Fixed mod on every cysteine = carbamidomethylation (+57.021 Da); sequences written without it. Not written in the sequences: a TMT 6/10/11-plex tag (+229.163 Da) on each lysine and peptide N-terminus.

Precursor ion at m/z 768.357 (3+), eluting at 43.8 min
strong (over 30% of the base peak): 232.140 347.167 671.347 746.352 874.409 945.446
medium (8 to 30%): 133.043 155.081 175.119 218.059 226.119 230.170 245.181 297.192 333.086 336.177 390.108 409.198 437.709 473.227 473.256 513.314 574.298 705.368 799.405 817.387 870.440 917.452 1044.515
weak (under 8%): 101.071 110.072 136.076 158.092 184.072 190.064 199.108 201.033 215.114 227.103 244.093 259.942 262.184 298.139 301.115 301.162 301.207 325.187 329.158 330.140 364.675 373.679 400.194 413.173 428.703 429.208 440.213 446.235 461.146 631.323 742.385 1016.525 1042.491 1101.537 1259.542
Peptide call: AGDTGDAGAVGCGDAGAPGAVN[+0.9840]GR
How sure: near certain, 99%
Other possibilities: none in contention
PTMs: deamidation on N22
Chemical formula: C88[13C]4H148N29[15N]O37S
Theoretical neutral mass: 2302.0447 Da
Share of listed intensity explained: 76%
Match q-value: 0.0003
From protein: B-cell lymphoma/leukemia 11B (Bcl11b, Q99PV8)
Position in protein: 617-640
Neutral mass: 2302.049 Da
Order taken from the database: G2-D3, G13-D14, P18-A20
Assignments: 133.04 Imm-C(cam), 155.08 internal PG, 158.09 y1-17, 175.12 y1, 190.06 internal GC-28, 215.11 y2-17, 218.06 internal GC, 226.12 internal GAP, 230.17 cleaved tag, 232.14 y2, 244.09 internal GDA, 301.12 internal GDAG, 301.21 b1, 325.19 internal PGAV, 329.16 y3-18, 330.14 y3-17, 333.09 internal CGD, 336.18 y7^2+, 347.17 y3, 390.11 internal GCGD, 429.21 y4-17, 440.21 internal PGAVN[+0.9840], 446.24 y4, 473.26 b3, 574.30 b4, 631.32 b5, 671.35 y7, 742.39 y8, 746.35 b6, 799.41 y9, 817.39 b7, 870.44 y10, 874.41 b8, 917.45 a9, 945.45 b9, 1016.53 a10, 1042.49 y12, 1044.52 b10, 1101.54 b11, 1259.54 y14

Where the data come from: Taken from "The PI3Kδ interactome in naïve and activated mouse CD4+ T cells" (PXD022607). Taxonomy: Mus musculus. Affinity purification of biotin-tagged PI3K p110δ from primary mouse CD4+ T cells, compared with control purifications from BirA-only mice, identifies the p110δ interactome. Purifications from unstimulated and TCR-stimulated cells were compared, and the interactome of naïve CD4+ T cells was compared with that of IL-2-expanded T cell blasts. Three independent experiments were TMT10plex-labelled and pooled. Conditions of this sample: material: CD4+ T cell blasts; extract: streptavidin affinity purification; mixed: p110δ-AviTag vs control pull-down, unstimulated vs TCR-stimulated. The sample was digested using trypsin. MS/MS on Q Exactive Plus, fragmentation by HCD.